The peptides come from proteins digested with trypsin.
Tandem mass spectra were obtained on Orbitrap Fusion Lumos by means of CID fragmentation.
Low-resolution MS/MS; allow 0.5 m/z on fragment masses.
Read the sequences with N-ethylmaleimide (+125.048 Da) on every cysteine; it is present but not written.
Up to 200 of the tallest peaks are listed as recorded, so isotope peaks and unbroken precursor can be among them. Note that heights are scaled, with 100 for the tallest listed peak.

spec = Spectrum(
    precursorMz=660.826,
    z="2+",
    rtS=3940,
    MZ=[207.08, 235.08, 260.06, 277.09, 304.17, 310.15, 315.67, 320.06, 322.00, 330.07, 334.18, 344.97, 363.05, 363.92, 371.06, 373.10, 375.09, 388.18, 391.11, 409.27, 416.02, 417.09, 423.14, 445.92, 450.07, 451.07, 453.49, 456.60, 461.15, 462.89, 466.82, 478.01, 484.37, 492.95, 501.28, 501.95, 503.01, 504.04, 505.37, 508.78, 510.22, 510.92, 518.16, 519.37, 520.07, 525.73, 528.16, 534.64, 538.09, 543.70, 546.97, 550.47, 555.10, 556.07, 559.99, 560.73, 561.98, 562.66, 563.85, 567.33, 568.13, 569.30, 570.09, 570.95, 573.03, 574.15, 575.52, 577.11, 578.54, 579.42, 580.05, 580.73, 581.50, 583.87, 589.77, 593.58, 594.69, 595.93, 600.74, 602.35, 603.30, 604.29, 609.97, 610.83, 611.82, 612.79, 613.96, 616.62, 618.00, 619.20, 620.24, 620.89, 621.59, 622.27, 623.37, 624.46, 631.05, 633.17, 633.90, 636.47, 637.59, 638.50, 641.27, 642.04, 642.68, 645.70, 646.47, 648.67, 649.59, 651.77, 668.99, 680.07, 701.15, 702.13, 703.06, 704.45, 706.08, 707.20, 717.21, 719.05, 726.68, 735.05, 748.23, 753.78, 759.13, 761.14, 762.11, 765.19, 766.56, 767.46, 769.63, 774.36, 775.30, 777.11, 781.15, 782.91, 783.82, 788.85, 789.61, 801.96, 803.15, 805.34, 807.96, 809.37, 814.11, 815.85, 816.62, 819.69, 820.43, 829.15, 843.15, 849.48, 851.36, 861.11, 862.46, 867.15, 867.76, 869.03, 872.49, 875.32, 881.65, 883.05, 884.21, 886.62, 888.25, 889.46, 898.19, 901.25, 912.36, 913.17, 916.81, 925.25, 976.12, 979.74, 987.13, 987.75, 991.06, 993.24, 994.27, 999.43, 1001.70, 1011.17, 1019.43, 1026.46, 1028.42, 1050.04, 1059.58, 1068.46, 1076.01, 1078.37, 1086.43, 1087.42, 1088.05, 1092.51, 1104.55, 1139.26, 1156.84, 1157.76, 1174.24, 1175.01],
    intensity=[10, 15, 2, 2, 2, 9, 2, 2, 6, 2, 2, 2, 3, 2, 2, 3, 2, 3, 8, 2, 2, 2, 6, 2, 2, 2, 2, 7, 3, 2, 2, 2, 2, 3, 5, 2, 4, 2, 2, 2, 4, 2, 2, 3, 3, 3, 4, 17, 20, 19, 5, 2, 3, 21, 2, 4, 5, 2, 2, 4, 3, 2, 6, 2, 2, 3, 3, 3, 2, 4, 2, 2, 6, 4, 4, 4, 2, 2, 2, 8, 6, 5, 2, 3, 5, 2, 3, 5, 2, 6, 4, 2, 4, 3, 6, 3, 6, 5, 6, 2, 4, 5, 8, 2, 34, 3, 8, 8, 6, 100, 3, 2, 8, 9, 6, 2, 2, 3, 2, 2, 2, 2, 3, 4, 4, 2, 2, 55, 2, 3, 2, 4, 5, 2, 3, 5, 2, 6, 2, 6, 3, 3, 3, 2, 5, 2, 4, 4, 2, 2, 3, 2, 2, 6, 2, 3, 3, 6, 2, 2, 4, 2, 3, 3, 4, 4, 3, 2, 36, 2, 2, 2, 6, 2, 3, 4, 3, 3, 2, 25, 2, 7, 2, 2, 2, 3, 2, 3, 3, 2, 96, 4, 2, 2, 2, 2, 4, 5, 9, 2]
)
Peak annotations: 310.15 [y2 +YK], 423.14 [y3 +L], 765.19 [y6 +IND], 912.36 [y7 +F], 999.43 [y8 +S], 1086.43 [y9 +S], 543.70 [y9^2+], 235.08 [b2 +YA], 322.00 [b3 +S], 556.07 [b5 +SF], 898.19 [b8 +IND], 1174.24 [b10 +LY], 534.64 [y9-H2O^2+], 207.08 [a2], 538.09 [y4 or b5-H2O], 651.77 [precursor-H2O^2+], 913.17 [y7 M+1], 1087.42 [y9 M+1]
Interpretation: YASSFINDLYK, 99%
Modified residues: none
Molecular formula: C62H89N13O19
Calculated monoisotopic mass: 1319.6398 Da
Explained intensity: 42%
Backbone bonds with an ion: 7 of 10
Measured neutral mass: 1319.637 Da
Order not fixed by the main ion series: Y1-A2, I6-D8